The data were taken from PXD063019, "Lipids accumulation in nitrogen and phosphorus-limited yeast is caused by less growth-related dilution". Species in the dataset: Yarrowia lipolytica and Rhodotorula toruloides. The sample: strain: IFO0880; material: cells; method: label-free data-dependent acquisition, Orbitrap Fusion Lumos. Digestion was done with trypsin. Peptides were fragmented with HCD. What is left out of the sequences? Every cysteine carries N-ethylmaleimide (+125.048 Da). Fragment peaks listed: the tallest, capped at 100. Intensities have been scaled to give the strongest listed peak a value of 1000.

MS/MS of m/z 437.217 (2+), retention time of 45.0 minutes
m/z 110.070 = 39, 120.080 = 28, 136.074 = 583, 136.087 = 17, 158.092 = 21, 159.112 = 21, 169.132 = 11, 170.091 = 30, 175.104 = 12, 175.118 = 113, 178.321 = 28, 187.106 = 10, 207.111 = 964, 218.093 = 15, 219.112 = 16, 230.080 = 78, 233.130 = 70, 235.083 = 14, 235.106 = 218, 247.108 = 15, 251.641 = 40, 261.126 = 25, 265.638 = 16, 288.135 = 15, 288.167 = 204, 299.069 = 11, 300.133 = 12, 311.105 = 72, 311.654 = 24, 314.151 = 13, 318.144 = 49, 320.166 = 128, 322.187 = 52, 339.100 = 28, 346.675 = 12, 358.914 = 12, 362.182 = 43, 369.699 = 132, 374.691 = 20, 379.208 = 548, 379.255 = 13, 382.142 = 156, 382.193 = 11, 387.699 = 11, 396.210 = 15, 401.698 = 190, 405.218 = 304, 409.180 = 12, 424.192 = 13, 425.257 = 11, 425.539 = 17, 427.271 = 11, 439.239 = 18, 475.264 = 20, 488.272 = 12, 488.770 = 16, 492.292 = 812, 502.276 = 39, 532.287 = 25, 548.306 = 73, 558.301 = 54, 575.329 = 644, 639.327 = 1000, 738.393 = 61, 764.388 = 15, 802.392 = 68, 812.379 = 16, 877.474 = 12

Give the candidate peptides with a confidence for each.
1. AYM(+15.99)IGFR - 99%

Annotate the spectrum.
639.33 y5 | 207.11 a2 | 492.29 y4 | 575.33 y5-CH4SO | 136.07 Y immonium | 379.21 y3 | 405.22 prec-CH4SO^2 | 235.11 b2 | 288.17 y5-CH4SO^2 | 401.70 y6^2 | 382.14 b3 | 369.70 y6-CH4SO^2 | 320.17 y5^2 | 175.12 y1 | 311.11 int(YM(+15.99)) | 233.13 int(M(+15.99)I-CO) | 802.39 y6 | 738.39 y6-CH4SO | 322.19 y2 | 318.14 b3-CH4SO | 362.18 y3-NH3 | 120.08 F immonium | 261.13 int(M(+15.99)I) | 311.65 y5-NH3^2 | 158.09 y1-NH3 | 475.26 y4-NH3 | 424.19 int(YM(+15.99)I)

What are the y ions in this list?
y1, y2, y3, y4, y5 and y6.

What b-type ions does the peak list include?
b2 and b3.

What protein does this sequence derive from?
fructose-bisphosphate aldolase (FGENESH: predicted gene_7.294, A0A0K3CGG0, Rhodotorula toruloides), residues 641 to 647 (not unique: other genes encoding it, 2).

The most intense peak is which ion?
Peak m/z 639.327 -> y5: the last 5 residues (MIGFR), charge 1+.